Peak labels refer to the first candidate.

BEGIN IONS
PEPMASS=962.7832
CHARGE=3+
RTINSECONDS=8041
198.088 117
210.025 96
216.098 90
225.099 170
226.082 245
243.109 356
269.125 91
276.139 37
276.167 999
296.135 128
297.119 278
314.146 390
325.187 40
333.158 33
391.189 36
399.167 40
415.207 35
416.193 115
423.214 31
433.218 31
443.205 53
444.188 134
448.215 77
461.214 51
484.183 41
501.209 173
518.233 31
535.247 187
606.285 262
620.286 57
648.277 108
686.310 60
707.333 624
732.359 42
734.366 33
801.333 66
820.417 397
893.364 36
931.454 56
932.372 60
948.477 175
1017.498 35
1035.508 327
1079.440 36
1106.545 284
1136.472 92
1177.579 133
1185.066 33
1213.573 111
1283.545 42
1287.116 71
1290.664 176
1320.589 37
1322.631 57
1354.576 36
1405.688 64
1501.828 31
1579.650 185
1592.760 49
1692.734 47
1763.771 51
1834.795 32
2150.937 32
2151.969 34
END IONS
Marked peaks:
276.167 y2+
448.215 y4+
535.247 y5+
606.285 y6+
707.333 y7+
820.417 y8+
948.477 y9+
1035.508 y10+
1106.545 y11+
1177.579 y12+
1290.664 y13+
1405.688 y14+
1185.066 y22++
1213.573 y23++
1322.631 y25++
243.109 b2+
314.146 b3+
461.214 b4+
518.233 b5+
216.098 y4-NH3++
931.454 y9-NH3+
1017.498 y10-H2O+
225.099 b2-H2O+
226.082 b2-NH3+
296.135 b3-H2O+
297.119 b3-NH3+
443.205 b4-H2O+
444.188 b4-NH3+
501.209 b5-NH3+
648.277 b6-NH3+
893.364 b8-H2O+
1579.650 b14-NH3+
1692.734 b15-NH3+
1763.771 b16-NH3+
1834.795 b17-NH3+
433.218 a4+
333.158 int(NAF)
Best match: QNAFGFMDADRLDDLAASQLTASGDTR (confidence 0.99)
PTMs: none
Molecular formula: C120H188N36O45S
Matched intensity: 82%
Bonds covered: 16 of 26
Source protein: Trichohyalin (LtaPh_2210000, A0A640KG94)
Taxon: Leishmania tarentolae
Measured neutral mass: 2885.328 Da

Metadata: The study covers Leishmania tarentolae and Trypanosoma cruzi cruzi. Proteolytic enzyme: trypsin. Acquired on Q Exactive with HCD.